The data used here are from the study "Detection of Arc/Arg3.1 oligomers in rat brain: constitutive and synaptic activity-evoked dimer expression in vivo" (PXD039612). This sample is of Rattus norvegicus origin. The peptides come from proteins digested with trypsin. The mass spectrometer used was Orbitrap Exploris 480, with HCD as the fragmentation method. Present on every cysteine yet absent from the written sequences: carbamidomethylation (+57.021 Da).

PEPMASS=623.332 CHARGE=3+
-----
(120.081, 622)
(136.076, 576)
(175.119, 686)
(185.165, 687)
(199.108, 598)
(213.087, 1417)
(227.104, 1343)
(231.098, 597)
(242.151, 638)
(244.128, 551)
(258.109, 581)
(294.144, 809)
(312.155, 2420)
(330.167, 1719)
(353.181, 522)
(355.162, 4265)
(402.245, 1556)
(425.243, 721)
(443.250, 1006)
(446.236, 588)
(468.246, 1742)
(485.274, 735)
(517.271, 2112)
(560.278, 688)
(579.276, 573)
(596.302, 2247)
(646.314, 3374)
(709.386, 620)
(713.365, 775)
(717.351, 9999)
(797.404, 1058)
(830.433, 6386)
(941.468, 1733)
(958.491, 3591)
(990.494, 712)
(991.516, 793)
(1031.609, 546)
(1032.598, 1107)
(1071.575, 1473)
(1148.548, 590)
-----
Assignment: ETVIPEQLQIAEDNLR
Probability correct: 0.99
Mods: none; Monoisotopic mass: 1866.9687 Da; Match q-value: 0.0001; Protein: Choline transporter-like protein 1 (Slc44a1, Q8VII6); Precursor neutral mass: 1866.974 Da
Annotation: y6 (717.35), y7 (830.43), internal-PEQ (355.16), y8 (958.49), y5 (646.31), b3-18 (312.16), internal-PEQLQ (596.30), y4 (517.27), internal-IPEQ (468.25), y8-17 (941.47), b3 (330.17), y3 (402.25), y9 (1071.58), b2-18 (213.09), internal-PE (227.10), b7 (797.40), b4 (443.25), y12^2 (713.37), b4-18 (425.24), y1 (175.12), internal-QL (242.15), internal-PEQLQI (709.39), internal-PE-28 (199.11), b2 (231.10), internal-EQ (258.11)